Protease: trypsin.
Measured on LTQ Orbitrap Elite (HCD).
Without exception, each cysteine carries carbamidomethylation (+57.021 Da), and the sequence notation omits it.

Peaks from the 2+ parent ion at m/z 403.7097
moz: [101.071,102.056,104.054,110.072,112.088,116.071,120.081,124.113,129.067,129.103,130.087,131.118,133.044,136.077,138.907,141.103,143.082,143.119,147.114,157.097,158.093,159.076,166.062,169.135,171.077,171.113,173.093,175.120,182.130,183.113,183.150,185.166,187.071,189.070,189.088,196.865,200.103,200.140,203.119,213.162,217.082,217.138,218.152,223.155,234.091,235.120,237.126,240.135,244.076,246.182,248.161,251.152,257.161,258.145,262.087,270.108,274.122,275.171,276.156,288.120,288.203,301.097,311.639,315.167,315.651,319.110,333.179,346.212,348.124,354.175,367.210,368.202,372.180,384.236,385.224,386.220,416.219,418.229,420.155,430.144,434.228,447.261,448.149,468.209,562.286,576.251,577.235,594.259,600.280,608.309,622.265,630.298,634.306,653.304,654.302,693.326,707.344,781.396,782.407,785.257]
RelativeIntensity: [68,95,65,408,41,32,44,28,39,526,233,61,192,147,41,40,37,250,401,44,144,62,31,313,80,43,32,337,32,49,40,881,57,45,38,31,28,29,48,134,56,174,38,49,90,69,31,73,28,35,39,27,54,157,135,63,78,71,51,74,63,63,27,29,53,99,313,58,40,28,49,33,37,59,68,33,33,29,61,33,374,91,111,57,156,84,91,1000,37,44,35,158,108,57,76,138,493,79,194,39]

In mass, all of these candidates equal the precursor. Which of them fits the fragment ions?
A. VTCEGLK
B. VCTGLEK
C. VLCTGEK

Answer C: VLCTGEK. Tally of matched b and y ions: 3 for A, 4 for B and 8 for C.

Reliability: secure
Ion assignments:
E immonium	102.056
y1-H2O	129.103
y1-NH3	130.087
C(cam) immonium	133.044
y1	147.114
a2	185.166
b2	213.162
y2-H2O	258.145
int(TGE-H2O)	270.108
y2	276.156
int(TGE)	288.120
int(CTG-H2O)	301.097
y3-H2O	315.167
int(CTG)	319.110
y3	333.179
y6++	354.175
y4-H2O	416.219
y4	434.228
int(CTGE)	448.149
y5-H2O	576.251
y5-NH3	577.235
y5	594.259
y6	707.344